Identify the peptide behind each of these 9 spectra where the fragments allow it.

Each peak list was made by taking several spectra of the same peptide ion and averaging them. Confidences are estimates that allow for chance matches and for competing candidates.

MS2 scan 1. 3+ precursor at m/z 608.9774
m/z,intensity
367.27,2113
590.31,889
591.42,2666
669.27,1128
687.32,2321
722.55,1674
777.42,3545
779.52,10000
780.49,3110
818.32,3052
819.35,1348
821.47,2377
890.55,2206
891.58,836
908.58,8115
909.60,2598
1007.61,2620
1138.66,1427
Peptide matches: {"ANPDMSAMVEGIELTL(+6)K": 0.90}
Molecular formula: C71[13C]6H131N19O27S2
Calculated mass: 1823.9105 Da
Peak assignments: 367.27 (y3) | 722.55 (y6) | 779.52 (y7) | 908.58 (y8) | 1007.61 (y9) | 1138.66 (y10) | 687.32 (b7) | 818.32 (b8) | 591.42 (y5-H2O) | 890.55 (y8-H2O) | 669.27 (b7-H2O) | 819.35 (b8 13C) | 891.58 (y8-H2O 13C) | 909.60 (y8 13C)

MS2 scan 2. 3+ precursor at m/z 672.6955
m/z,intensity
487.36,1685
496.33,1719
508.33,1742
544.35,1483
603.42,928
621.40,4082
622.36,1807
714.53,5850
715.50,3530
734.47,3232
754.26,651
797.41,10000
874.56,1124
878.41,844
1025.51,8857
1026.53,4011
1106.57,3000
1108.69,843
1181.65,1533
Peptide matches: {"GKGVC(cam)L(+6)ITGVDLDDAEL(+6)TK": 0.90}
Molecular formula: C73[13C]12H146N22O31S
Calculated mass: 2015.0648 Da
Peak assignments: 496.33 (y4) | 797.41 (y7) | 1025.51 (y9) | 1181.65 (y11) | 621.40 (b6) | 734.47 (b7) | 1106.57 (b11) | 878.41 (y16-H2O(2+)) | 603.42 (b6-H2O) | 874.56 (b9-H2O) | 487.36 (b10-H2O(2+)) | 622.36 (b6 13C) | 1026.53 (y9 13C)

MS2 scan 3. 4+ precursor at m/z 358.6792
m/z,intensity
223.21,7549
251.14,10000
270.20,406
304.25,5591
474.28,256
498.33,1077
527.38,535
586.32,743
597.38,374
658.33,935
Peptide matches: {"HLAGFIHAC(cam)YSR": 0.60}
Peak assignments: 527.38 (y8(2+)) | 251.14 (b2) | 304.25 (b3-H2O) | 223.21 (a2) | 498.33 (a5)

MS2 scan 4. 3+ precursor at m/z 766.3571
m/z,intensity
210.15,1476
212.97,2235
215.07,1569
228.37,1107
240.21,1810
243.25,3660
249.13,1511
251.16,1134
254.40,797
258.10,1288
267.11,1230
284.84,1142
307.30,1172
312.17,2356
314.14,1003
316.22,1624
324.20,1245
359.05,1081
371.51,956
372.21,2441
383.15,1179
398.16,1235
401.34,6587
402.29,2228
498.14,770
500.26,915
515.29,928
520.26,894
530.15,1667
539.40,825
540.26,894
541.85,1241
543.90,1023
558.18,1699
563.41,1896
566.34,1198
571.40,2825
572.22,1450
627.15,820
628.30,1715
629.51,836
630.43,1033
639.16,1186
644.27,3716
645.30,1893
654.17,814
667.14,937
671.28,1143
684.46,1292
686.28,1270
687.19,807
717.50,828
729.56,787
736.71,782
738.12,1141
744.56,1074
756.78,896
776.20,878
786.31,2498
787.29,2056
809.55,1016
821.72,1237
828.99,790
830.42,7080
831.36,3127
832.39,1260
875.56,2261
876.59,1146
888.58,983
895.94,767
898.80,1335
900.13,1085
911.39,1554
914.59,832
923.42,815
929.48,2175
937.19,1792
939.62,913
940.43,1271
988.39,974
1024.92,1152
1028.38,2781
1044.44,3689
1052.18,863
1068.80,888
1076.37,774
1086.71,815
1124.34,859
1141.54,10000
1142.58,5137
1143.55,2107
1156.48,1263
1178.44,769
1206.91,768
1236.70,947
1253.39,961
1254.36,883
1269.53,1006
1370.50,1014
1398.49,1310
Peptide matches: {"LEEVN(deam)AELEQPDVWNEPER": 0.99}
Molecular formula: C99H149N25O38
Calculated mass: 2296.0495 Da
Peak assignments: 401.34 (y3) | 530.15 (y4) | 644.27 (y5) | 830.42 (y6) | 929.48 (y7) | 1044.44 (y8) | 1141.54 (y9) | 571.40 (y9(2+)) | 1269.53 (y10) | 1398.49 (y11) | 756.78 (y12(2+)) | 243.25 (b2) | 372.21 (b3) | 786.31 (b7) | 1156.48 (b10) | 215.07 (a2) | 1028.38 (b9 or y17(2+)) | 402.29 (y3 13C) | 645.30 (y5 13C) | 831.36 (y6 13C) | 1142.58 (y9 13C)

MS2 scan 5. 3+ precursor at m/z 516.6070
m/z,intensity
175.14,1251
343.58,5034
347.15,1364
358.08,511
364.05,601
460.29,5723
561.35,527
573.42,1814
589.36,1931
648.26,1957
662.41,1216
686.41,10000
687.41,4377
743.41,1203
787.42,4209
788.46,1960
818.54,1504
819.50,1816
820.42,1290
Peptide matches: {"AGGVEYAITPEIATR": 0.99}
Molecular formula: C68H110N18O23
Calculated mass: 1546.7991 Da
Peak assignments: 175.14 (y1) | 347.15 (y3) | 460.29 (y4) | 589.36 (y5) | 686.41 (y6) | 343.58 (y6(2+)) | 787.42 (y7) | 648.26 (b7) | 743.41 (b8-H2O) | 788.46 (y7 13C)

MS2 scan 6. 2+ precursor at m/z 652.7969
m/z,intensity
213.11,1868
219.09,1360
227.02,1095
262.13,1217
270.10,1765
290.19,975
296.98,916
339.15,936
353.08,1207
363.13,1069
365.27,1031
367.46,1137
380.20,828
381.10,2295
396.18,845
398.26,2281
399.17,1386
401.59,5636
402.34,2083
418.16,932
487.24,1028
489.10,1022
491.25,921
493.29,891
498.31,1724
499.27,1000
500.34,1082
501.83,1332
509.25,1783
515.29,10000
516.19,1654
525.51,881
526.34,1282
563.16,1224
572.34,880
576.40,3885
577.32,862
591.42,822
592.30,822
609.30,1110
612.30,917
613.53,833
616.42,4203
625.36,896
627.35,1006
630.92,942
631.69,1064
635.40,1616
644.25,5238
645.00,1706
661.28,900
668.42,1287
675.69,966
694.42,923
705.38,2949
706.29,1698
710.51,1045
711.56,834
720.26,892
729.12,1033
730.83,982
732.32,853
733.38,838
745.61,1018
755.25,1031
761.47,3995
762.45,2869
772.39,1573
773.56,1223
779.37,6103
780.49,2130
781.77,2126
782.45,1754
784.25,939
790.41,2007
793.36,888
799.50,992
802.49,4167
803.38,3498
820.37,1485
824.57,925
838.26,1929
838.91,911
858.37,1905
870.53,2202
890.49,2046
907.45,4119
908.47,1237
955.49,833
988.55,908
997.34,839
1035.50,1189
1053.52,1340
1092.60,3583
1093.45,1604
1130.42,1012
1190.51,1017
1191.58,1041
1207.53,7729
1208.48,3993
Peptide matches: {"PN(deam)GQQYTPQDR": 0.99}
Molecular formula: C54H81N17O21
Calculated mass: 1303.5793 Da
Peak assignments: 290.19 (y2) | 418.16 (y3) | 515.29 (y4) | 616.42 (y5) | 779.37 (y6) | 907.45 (y7) | 1035.50 (y8) | 1092.60 (y9) | 1207.53 (y10) | 213.11 (b2) | 270.10 (b3) | 398.26 (b4) | 526.34 (b5) | 790.41 (b7) | 1130.42 (b10) | 890.49 (y7-NH3) | 1190.51 (y10-NH3) | 380.20 (b4-H2O) | 381.10 (b4-NH3) | 772.39 (b7-H2O) | 498.31 (y4-NH3 or a5) | 644.25 (precursor-H2O(2+)) | 516.19 (y4 13C) | 780.49 (y6 13C) | 908.47 (y7 13C) | 1093.45 (y9 13C) | 1208.48 (y10 13C)

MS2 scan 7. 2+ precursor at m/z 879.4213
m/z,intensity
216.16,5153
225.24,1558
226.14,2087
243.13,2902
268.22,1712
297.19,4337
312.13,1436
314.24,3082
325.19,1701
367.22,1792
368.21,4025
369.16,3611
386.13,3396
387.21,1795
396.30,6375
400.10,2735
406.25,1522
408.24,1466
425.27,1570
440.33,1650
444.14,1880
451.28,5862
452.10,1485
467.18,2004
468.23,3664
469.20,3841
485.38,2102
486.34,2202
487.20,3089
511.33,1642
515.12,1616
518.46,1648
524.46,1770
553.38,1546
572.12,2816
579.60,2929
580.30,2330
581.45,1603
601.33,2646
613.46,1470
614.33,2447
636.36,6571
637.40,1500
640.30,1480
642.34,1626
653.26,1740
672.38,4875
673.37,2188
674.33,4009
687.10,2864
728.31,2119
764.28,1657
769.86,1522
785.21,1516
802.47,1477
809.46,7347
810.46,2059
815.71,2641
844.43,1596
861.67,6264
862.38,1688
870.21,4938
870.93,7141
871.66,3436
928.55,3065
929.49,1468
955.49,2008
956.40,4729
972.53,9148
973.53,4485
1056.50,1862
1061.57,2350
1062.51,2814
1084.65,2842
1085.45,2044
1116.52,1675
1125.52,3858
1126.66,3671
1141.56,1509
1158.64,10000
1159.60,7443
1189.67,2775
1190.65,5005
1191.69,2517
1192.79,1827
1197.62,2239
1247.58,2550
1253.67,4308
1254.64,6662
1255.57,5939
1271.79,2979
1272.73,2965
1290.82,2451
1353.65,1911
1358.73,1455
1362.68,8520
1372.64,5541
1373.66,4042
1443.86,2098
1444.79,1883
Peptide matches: {"QNAATLWYHANTPN(deam)R": 0.70, "QNAATLWYHAN(deam)TPNR": 0.25}
Peak assignments under the best match: 973.53 (y8) | 487.20 (y8(2+)) | 1159.60 (y9) | 580.30 (y9(2+)) | 815.71 (y14(2+)) | 243.13 (b2) | 314.24 (b3) | 486.34 (b5) | 955.49 (y8-H2O) | 1141.56 (y9-H2O) | 225.24 (b2-H2O) | 226.14 (b2-NH3) | 297.19 (b3-NH3) | 367.22 (b4-H2O) | 368.21 (b4-NH3) | 468.23 (b5-H2O) | 469.20 (b5-NH3) | 1353.65 (b12-H2O) | 870.21 (precursor-H2O(2+))

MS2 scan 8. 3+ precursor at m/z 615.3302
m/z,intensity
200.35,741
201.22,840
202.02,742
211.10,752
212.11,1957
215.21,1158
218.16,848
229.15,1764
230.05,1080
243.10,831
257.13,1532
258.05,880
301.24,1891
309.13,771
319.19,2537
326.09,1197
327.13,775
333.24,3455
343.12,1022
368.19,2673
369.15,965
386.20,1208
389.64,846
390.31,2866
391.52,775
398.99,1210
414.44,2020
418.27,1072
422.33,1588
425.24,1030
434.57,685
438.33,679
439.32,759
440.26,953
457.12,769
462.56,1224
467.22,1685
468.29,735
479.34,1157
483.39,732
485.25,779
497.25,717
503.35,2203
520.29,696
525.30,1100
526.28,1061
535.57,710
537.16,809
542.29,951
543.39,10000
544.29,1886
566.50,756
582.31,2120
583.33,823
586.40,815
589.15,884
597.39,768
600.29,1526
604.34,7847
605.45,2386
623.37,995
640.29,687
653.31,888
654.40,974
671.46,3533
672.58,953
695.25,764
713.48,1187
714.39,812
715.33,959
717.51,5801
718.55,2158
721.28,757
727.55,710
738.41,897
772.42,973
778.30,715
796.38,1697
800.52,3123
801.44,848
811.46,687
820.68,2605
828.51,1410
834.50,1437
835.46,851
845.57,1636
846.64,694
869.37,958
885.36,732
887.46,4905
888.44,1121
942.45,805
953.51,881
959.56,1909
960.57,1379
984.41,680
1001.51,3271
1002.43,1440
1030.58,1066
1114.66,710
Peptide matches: {"EGAQVDLTANQLTLATAK": 0.99}
Molecular formula: C78H134N22O29
Calculated mass: 1842.9687 Da
Peak assignments: 218.16 (y2) | 319.19 (y3) | 390.31 (y4) | 503.35 (y5) | 604.34 (y6) | 717.51 (y7) | 845.57 (y8) | 959.56 (y9) | 1030.58 (y10) | 566.50 (y11(2+)) | 386.20 (b4) | 485.25 (b5) | 600.29 (b6) | 885.36 (b9) | 671.46 (b13(2+)) | 301.24 (y3-H2O) | 586.40 (y6-H2O) | 828.51 (y8-NH3) | 1114.66 (y11-NH3) | 368.19 (b4-H2O) | 467.22 (b5-H2O) | 582.31 (b6-H2O) | 796.38 (b8-H2O) | 583.33 (b6-H2O 13C) | 605.45 (y6 13C) | 718.55 (y7 13C) | 846.64 (y8 13C) | 960.57 (y9 13C)

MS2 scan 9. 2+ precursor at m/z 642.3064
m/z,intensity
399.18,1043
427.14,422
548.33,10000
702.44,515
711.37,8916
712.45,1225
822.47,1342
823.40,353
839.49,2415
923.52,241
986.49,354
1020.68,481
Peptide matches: {"Q(pyro)GEFQYPIYR": 0.90}
Molecular formula: C61H82N14O17
Calculated mass: 1282.5982 Da
Peak assignments: 548.33 (y4) | 711.37 (y5) | 839.49 (y6) | 986.49 (y7) | 822.47 (y6-NH3) | 427.14 (b4-H2O) | 712.45 (y5 13C) | 823.40 (y6-NH3 13C)

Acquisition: The sample derives from Escherichia coli. The data were collected using HCD fragmentation. The fragment scans are low resolution (about ±0.5 m/z).